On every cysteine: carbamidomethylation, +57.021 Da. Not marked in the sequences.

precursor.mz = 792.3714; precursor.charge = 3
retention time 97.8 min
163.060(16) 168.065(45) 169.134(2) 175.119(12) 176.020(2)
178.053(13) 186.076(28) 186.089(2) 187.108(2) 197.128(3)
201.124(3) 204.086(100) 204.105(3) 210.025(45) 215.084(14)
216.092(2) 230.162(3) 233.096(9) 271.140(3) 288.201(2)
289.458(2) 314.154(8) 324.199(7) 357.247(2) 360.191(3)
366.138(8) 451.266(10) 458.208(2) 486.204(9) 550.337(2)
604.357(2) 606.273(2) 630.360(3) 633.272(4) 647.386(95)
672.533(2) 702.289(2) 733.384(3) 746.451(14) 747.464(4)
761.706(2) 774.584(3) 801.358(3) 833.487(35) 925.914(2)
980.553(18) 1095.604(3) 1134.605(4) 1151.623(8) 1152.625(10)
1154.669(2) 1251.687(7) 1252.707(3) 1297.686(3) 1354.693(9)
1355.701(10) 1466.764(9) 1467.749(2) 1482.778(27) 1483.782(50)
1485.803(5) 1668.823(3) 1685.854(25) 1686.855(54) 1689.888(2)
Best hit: MTVGN[Glycan:HexNAc2Hex3]FSVPVYIR
How sure: fairly confident
Lower-ranked matches: none in contention
Modifications: an N-glycan of composition HexNAc2Hex3 on N5
Monoisotopic mass: 2374.0873 Da
Bond coverage: 10 of 12
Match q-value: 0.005
Protein: Ly6/PLAUR domain-containing protein 5 (LYPD5, Q6UWN5)
Protein positions: 170-182
Taxon: Homo sapiens
Measured neutral mass: 2374.092 Da
Order not fixed by the main ion series: M1-T2, G4-N5
Explained peaks: 168.065 HexNAc-2H2O, 169.134 internal VP-CO, 175.119 y1, 186.076 HexNAc-H2O, 187.108 internal SV, 197.128 internal VP, 201.124 internal TV, 204.086 HexNAc, 215.084 b2-H2O, 233.096 b2, 271.140 internal VGN, 288.201 y2, 314.154 b3-H2O, 324.199 y5++, 360.191 internal PVY, 366.138 HexHexNAc, 451.266 y3, 486.204 b5-NH3, 550.337 y4, 630.360 y5-NH3, 633.272 b6-NH3, 647.386 y5, 746.451 y6, 833.487 y7, 980.553 y8, 1134.605 y10-NH3, 1151.623 y10, 1152.625 y10 isotope, 1482.778 Y0, 1685.854 Y1

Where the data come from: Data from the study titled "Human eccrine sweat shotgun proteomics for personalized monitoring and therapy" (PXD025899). The sample was taken from Homo sapiens. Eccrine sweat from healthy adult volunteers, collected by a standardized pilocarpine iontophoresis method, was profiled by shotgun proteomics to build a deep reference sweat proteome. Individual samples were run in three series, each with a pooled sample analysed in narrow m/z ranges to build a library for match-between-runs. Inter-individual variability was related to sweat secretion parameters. Sample conditions: run type: pooled QC. The sample was digested using trypsin. Precursors were fragmented using HCD; instrument: Q Exactive Plus.